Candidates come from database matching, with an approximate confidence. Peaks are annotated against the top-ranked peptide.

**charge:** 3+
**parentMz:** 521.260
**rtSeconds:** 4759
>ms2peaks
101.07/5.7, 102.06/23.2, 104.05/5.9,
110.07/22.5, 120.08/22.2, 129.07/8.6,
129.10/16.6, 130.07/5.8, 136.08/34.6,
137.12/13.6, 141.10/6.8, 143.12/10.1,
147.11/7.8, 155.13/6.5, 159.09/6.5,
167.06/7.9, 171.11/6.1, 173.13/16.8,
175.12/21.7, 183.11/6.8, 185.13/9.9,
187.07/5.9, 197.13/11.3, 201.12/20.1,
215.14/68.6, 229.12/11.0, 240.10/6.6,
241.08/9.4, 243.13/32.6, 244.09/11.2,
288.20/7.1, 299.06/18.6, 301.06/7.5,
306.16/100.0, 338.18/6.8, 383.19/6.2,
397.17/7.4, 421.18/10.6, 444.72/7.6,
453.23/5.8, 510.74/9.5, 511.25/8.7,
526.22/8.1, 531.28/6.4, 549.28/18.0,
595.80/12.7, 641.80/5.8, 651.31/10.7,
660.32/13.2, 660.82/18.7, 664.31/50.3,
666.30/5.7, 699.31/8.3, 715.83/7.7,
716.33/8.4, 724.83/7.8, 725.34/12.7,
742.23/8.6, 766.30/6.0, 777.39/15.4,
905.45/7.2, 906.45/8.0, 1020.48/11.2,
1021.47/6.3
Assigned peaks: y1+ 175.12; y2+ 306.16; y3+ 421.18; y4+ 549.28; y5+ 664.31; y6+ 777.39; y7+ 905.45; y7++ 453.23; y8+ 1020.48; y8++ 510.74; y10++ 595.80; y11++ 660.32; y12++ 724.83; b2+ 243.13; y7-NH3++ 444.72; y11-H2O++ 651.31; y12-H2O++ 715.83; a2+ 215.14; internal GL-CO 143.12; internal GL 171.11; internal EG 187.07; internal LD-CO 201.12; internal LD 229.12; internal DQ 244.09; immonium Q 101.07; immonium E 102.06; immonium M 104.05; y11++ 13C 660.82; y12-H2O++ 13C 716.33; y12++ 13C 725.34; y7+ 13C 906.45
Candidate: IEEGLDQIN[+0.9840]KDMR
Posterior probability: 90%
Next best: none
PTMs: deamidation on N9
Chemical formula: C64H108N18O25S
Monoisotopic mass: 1560.7454 Da
Backbone bonds with an ion: 11 of 12
Protein match: Synaptosomal-associated protein 23 (SNAP23, O00161)
Residues: 55-67
Protein's organism: Homo sapiens
Order not shown by the fragments: G4-L5

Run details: Taxonomy: Homo sapiens. Experimental condition: material: prostate tissue, formalin-fixed paraffin-embedded; method: Super-SILAC spike-in standard, SAX fractionation, Q Exactive; extract: whole cell protein extract, FASP digest. Digestion of the proteins employed trypsin. The experiment used HCD for fragmentation.